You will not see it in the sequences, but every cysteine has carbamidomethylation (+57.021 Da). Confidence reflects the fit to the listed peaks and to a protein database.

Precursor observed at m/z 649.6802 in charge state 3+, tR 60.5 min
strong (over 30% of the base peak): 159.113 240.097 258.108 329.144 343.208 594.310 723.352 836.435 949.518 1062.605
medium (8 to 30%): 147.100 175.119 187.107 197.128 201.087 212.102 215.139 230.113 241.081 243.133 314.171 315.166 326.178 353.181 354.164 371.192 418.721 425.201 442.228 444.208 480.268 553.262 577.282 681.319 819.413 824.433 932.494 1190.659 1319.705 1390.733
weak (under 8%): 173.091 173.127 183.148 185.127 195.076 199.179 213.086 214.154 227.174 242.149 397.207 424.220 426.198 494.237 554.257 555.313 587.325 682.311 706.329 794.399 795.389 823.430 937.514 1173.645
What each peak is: 175.12 -> y(1), 343.21 -> y(3), 480.27 -> y(4), 594.31 -> y(5), 723.35 -> y(6), 836.44 -> y(7), 418.72 -> y(7)^2, 949.52 -> y(8), 1062.61 -> y(9), 1190.66 -> y(10), 1319.71 -> y(11), 1390.73 -> y(12), 187.11 -> b(2), 315.17 -> b(3), 444.21 -> b(4), 326.18 -> y(3)-NH3, 577.28 -> y(5)-NH3, 706.33 -> y(6)-NH3, 819.41 -> y(7)-NH3, 932.49 -> y(8)-NH3, 1173.65 -> y(10)-NH3, 587.33 -> y(10)-NH3^2, 426.20 -> b(4)-H2O, 794.40 -> b(14)-NH3^2, 159.11 -> a(2), 173.09 -> int AE-CO, 185.13 -> int IA, 199.18 -> int LL-CO, 201.09 -> int AE, 214.15 -> int QL-CO, 215.14 -> int EI-CO, 227.17 -> int LL, 230.11 -> int QE-CO, 240.10 -> int QE-H2O, 242.15 -> int QL, 243.13 -> int EI, 258.11 -> int QE, 314.17 -> int EIA, 329.14 -> int AEQ, 353.18 -> int QEI-H2O, 371.19 -> int QEI, 442.23 -> int QEIA, 494.24 -> int LENH
Matches: {"SVQEIAEQLLLENHPAR": "99%"}
PTMs: none
Theoretical neutral mass: 1946.0221 Da
Explained intensity: 84%
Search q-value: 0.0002
Source protein: Dystonin (DST, Q03001)
Protein positions: 757-773
Organism: Homo sapiens
Residues the ladder does not order: S1-V2, P15-A16

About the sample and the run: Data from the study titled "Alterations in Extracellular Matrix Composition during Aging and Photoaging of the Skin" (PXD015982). Taxonomy: Homo sapiens. Conditions of this sample: material: skin, inner arm (sun-protected). Digestion was done with trypsin. Tandem mass spectra were obtained on LTQ Orbitrap Velos.